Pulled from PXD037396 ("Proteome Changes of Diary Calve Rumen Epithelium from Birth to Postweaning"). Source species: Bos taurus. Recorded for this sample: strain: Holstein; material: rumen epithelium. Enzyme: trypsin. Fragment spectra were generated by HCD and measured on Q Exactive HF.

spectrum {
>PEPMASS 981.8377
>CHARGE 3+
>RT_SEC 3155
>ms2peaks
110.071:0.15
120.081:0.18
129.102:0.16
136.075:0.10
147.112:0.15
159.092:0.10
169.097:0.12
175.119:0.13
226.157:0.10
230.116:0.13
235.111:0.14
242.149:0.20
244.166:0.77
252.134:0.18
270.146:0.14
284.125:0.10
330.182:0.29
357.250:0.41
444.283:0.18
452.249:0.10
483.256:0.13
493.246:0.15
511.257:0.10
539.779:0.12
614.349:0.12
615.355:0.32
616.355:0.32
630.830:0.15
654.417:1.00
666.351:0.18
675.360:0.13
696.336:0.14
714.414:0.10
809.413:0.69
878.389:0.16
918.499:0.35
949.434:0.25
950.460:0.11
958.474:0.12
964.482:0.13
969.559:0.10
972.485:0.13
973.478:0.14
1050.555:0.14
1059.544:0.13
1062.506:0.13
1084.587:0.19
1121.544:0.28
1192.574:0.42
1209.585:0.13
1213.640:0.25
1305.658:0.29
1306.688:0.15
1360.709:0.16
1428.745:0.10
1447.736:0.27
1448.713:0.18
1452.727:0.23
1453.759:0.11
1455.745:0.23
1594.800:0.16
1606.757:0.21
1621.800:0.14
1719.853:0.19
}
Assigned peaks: 147.112 = y1 +K; 357.250 = y3 +PL; 444.283 = y4 +S; 654.417 = y6 +PL; 969.559 = y9 +DTV; 1084.587 = y10 +D; 1213.640 = y11 +E; 1360.709 = y12 +F; 1447.736 = y13 +S; 1594.800 = y14 +F; 696.336 = b6; 809.413 = b7 +I; 539.779 = b10++ +PAT; 675.360 = b13++ +VTA; 129.102 = y1-H2O; 1059.544 = y20-NH3++; 630.830 = b12-H2O++; 666.351 = b13-H2O++; 252.134 = PAT-H2O internal; 270.146 = PAT internal; 110.071 = imm. H; 120.081 = imm. F
Possible peptides: {"HKSDVEIPATVTAFSFEDDTVPLSPLK": "98%"}
Elemental formula: C133H207N31O44 | Calculated monoisotopic mass: 2942.4913 Da | Taxon: Bos taurus | Measured neutral mass: 2942.491 Da